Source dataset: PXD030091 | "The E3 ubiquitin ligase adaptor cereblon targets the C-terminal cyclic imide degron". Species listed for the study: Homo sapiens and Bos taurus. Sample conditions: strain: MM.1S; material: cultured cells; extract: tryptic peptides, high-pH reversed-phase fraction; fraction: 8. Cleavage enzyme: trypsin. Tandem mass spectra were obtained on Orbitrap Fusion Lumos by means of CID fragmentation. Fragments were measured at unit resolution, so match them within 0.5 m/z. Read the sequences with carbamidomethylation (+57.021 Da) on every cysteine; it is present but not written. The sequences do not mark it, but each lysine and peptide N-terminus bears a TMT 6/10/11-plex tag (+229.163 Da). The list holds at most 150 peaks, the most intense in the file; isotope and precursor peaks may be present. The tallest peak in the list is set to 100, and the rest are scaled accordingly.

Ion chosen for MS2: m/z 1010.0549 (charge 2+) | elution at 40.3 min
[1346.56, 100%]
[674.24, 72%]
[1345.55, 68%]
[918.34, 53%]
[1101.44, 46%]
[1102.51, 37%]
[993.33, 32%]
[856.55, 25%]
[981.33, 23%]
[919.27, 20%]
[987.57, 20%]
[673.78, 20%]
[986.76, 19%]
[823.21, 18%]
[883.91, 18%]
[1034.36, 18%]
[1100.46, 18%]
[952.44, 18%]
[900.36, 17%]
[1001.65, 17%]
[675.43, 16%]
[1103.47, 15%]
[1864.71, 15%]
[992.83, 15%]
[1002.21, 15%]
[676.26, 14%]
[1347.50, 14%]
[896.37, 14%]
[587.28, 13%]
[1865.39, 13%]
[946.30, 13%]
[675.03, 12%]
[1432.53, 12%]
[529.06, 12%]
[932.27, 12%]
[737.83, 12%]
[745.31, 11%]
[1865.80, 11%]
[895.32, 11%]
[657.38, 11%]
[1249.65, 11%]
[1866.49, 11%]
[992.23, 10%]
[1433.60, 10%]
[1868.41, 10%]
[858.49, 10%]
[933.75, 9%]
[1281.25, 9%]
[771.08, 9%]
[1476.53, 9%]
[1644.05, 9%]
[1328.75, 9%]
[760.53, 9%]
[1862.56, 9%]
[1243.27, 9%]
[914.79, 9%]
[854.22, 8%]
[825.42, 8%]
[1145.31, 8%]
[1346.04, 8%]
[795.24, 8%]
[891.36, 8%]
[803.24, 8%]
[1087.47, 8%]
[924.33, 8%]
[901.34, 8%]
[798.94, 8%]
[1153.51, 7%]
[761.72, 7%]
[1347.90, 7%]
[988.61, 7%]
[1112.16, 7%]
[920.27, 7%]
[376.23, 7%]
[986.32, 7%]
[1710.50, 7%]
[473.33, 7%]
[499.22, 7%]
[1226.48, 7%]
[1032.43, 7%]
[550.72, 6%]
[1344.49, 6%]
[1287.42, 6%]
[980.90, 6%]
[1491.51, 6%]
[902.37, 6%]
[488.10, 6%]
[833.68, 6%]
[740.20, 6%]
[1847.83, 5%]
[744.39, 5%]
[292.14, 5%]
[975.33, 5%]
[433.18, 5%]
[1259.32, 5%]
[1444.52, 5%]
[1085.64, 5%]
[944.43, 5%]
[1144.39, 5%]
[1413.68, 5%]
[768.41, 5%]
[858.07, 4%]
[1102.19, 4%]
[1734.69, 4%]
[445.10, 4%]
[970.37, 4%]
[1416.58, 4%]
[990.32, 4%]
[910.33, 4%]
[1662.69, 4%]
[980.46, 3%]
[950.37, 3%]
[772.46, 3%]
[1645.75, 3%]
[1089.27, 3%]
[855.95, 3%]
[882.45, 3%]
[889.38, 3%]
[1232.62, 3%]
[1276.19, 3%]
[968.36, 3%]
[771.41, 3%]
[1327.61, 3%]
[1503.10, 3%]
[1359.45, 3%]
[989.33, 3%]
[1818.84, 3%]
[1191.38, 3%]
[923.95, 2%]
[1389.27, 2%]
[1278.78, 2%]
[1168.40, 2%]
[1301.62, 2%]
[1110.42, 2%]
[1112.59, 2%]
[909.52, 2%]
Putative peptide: KRNEDEDSPNK, 0.95
Modifications: only the fixed ones
Molecular formula: C76[13C]12H146N21[15N]3O29
Calculated monoisotopic mass: 2018.1001 Da
Mass error: -2.4 ppm
Explained intensity: 22%
Cleavages seen: 4 of 10
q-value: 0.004
Precursor neutral mass: 2018.095 Da
Interpreted peaks: 376.23 y1+, 674.24 y4+, 918.34 y6+, 1432.53 y10+, 1101.44 b5+, 1345.55 b7+, 900.36 y6-H2O+, 1144.39 y8-H2O+, 1327.61 b7-H2O+, 587.28 y3+ or b1+, 919.27 y6+ 13C, 1433.60 y10+ 13C